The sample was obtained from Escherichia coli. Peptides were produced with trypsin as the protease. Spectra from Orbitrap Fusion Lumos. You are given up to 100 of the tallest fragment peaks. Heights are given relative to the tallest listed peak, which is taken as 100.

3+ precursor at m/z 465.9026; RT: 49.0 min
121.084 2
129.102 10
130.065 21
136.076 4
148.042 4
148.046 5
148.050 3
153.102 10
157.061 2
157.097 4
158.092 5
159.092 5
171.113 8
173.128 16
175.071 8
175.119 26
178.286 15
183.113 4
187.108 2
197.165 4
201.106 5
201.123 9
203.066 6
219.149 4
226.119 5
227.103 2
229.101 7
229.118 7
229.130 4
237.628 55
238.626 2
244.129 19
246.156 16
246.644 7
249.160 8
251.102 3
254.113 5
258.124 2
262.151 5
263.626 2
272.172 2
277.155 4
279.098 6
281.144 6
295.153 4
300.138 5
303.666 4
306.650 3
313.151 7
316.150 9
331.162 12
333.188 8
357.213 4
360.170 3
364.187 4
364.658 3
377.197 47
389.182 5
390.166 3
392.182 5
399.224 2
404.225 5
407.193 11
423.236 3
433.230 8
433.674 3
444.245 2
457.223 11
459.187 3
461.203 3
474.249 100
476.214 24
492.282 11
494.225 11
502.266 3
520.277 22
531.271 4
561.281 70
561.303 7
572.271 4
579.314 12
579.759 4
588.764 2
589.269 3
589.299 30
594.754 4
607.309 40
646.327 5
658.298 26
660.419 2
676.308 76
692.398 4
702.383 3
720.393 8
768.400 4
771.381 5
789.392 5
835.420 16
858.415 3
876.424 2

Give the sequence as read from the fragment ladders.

Precursor neutral mass is 1394.686 Da (m/z 465.9026, charge state 3+).

y ladder, read from the C-terminal end, beginning with water plus a proton (19.018):
y1 175.119: +156.101 = R
y2 246.156: +71.037 = A
y3 377.197: +131.041 = M
y4 474.249: +97.052 = P
y5 561.281: +87.032 = S
y6 676.308: +115.027 = D
y7 789.392: +113.084 = L/I
y8 876.424: +87.032 = S
From the last y ion to the whole peptide (MH+): 519.27 = a gap (residues unknown)

Beginning at a proton (1.007), read the b ions from the N-terminus:
b2 244.129: +243.122 = perhaps D + K, or R + S (order unknown)
b3 407.193: +163.064 = Y
b4 520.277: +113.084 = L/I
b5 607.309: +87.032 = S
b6 720.393: +113.084 = L/I
b7 835.420: +115.027 = D

Partial sequence: (243.122 Da)YLSLDSPMAR. L = Leu or Ile.

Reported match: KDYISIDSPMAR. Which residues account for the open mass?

KD weighs 243.122, for the gap of 243.122.
Its calculated mass is 1394.686 Da, and the precursor gives 1394.686.

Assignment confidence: 0.99
Annotated peaks: y4 (474.249) | y6 (676.308) | y5 (561.281) | y4^2+ (237.628) | y3 (377.197) | b5 (607.309) | b5-H2O (589.299) | y6-H2O (658.298) | y1 (175.119) | b4 (520.277) | b2 (244.129) | IS-CO internal (173.128) | b7 (835.420) | y2 (246.156) | a5 (579.314) | y4-NH3 (457.223) | b3 (407.193) | a4 (492.282) | IS internal (201.123) | SID internal (316.150) | b6 (720.393) | DS-CO internal (175.071) | YI-CO internal (249.160) | PM internal (229.101) | y4-NH3^2+ (229.118) | DY internal (279.098) | y5^2+ (281.144) | DS internal (203.066) | b2-H2O (226.119) | PM-CO internal (201.106) | y1-NH3 (158.092) | y7-H2O (771.381) | DYI internal (392.182) | b3-H2O (389.182) | y7 (789.392) | PMA internal (300.138) | y2-NH3 (229.130) | Imm-Y (136.076) | b5-H2O^2+ (295.153) | YIS internal (364.187) | IS-H2O internal (183.113) | YI internal (277.155) | a6 (692.398) | b3-NH3 (390.166) | b6-H2O (702.383) | y3-NH3 (360.170) | b4-H2O (502.266) | y8-H2O (858.415) | DY-CO internal (251.102) | b2-NH3 (227.103) | y8 (876.424)